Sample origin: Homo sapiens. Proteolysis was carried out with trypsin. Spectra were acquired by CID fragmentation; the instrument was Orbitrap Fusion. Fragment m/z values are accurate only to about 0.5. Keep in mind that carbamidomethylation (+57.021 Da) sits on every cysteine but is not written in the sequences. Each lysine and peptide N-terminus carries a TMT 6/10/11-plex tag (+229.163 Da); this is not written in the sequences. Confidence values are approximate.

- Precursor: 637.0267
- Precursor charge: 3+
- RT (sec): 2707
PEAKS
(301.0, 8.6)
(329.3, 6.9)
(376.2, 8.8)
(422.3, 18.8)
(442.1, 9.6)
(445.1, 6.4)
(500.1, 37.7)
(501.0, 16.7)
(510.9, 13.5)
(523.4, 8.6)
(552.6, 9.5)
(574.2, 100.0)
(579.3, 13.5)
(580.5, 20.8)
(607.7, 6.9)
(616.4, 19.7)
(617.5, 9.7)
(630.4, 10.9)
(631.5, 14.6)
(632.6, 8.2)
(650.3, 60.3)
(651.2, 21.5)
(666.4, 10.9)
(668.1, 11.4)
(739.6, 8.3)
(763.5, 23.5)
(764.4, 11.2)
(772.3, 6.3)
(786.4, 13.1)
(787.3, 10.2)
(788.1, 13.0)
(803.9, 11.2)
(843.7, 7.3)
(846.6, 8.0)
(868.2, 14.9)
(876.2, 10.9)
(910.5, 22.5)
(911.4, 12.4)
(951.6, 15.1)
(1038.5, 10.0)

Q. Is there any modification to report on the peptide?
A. No modifications to list.

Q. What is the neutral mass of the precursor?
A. 1908.058 Da, i.e. (m/z − 1.00728) × 3.

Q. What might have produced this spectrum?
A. {"RGEIWQFLALQYR": "confident"}

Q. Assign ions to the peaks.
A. b(7)(2+) (574.2) | y(5) (650.3) | b(6)(2+) (500.1) | y(6) (763.5) | y(7) (910.5) | y(5) iso1 (651.2) | b(12)(2+) (868.2) | y(4) (579.3) | b(11)(2+) (786.4) | y(7) iso1 (911.4) | y(6) iso1 (764.4) | b(8)(2+) (630.4) | y(8) (1038.5)